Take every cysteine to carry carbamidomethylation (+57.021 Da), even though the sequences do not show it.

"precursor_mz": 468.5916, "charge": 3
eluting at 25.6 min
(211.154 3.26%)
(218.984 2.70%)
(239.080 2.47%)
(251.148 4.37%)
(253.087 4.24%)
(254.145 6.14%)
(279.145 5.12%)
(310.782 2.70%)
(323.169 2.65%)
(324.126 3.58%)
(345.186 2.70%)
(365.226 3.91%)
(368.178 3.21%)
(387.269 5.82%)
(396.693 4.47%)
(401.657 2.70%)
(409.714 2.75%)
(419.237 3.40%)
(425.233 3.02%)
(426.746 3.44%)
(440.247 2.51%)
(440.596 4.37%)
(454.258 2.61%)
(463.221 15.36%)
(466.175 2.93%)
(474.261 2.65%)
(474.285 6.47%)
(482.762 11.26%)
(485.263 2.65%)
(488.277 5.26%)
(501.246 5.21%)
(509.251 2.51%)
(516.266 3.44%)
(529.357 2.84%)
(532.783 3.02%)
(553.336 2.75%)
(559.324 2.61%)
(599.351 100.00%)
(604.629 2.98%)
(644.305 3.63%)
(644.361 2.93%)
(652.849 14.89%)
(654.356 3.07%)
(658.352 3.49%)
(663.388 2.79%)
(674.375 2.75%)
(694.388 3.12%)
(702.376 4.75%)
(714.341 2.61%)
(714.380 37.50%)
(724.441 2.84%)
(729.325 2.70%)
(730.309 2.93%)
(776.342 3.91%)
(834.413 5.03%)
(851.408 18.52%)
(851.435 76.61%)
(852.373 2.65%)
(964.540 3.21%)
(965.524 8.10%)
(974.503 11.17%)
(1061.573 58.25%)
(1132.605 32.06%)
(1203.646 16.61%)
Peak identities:
  387.269 y3 +VIR
  599.351 y5 +PD
  714.380 y6 +D
  851.435 y7 +H
  482.762 y8++ +I
  1061.573 y9 +P
  1132.605 y10 +A
  1203.646 y11 +A
  652.849 y12++ +T
  440.247 b5
  553.336 b6 +I
  509.251 b10++
  485.263 y4-NH3
  834.413 y7-NH3
  254.145 b3-H2O
  251.148 internal-IH
  419.237 internal-APIH
Best candidate: VTAAPIHDPDVIR - 99%
Chemical formula: C62H102N18O19 | Calculated monoisotopic mass: 1402.7569 Da | Precursor error: -2.8 ppm | Backbone bonds with an ion: 9 of 12 | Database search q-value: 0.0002 | Source protein: Malonyl CoA-acyl carrier protein transacylase (CCNA_01746, A0A0H3C853) | Position in protein: 235-247

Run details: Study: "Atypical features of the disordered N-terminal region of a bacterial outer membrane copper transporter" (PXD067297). Derived from Caulobacter vibrioides NA1000. Sample conditions: strain: NA1000; medium: PYE. Enzyme: trypsin. Which instrument? timsTOF Pro.